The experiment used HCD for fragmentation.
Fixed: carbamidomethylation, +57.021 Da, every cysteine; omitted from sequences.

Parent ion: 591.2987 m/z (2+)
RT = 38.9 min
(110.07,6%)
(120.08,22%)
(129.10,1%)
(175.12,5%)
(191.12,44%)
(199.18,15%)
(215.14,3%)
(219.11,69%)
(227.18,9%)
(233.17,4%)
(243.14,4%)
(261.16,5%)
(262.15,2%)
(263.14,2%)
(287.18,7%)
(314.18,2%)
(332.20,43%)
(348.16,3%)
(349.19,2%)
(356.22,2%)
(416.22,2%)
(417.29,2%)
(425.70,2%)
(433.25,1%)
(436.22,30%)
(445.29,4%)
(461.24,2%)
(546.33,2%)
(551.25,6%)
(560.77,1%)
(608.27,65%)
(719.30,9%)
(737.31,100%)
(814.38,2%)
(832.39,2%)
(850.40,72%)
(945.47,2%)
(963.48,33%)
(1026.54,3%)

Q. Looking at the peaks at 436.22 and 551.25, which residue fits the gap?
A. The gap amounts to 115.03; the matching residue is aspartate (D) at residue mass 115.03.

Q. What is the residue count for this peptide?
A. 11 residues in total.

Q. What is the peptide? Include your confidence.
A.
1) AFLLEGDSSSR - firm, 99%

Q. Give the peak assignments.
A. y(7) = 737.31, y(8) = 850.40, b(2) = 219.11, y(6) = 608.27, a(2) = 191.12, b(3) = 332.20, y(9) = 963.48, y(4) = 436.22, Imm-F = 120.08, LL-CO internal = 199.18, y(7)-H2O = 719.30, LL internal = 227.18, y(5) = 551.25, FL internal = 261.16, y(1) = 175.12, LE internal = 243.14, FL-CO internal = 233.17, b(4) = 445.29, LE-CO internal = 215.14, y(3) = 349.19, y(8)-H2O = 832.39, y(2) = 262.15, LLE internal = 356.22, a(4) = 417.29, y(8)^2 = 425.70, y(9)-H2O = 945.47

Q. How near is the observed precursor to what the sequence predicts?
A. The calculated m/z comes out at 591.2935, for an error of +8.8 ppm.

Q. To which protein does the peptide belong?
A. von Willebrand factor A domain-containing protein 5A (VWA5A, O00534), residues 97 to 107.

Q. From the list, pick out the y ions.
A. y1, y2, y3, y4, y5, y6, y7, y8 and y9.

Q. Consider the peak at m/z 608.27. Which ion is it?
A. m/z 608.27, ion y(6), the last 6 residues (GDSSSR), charge 1+.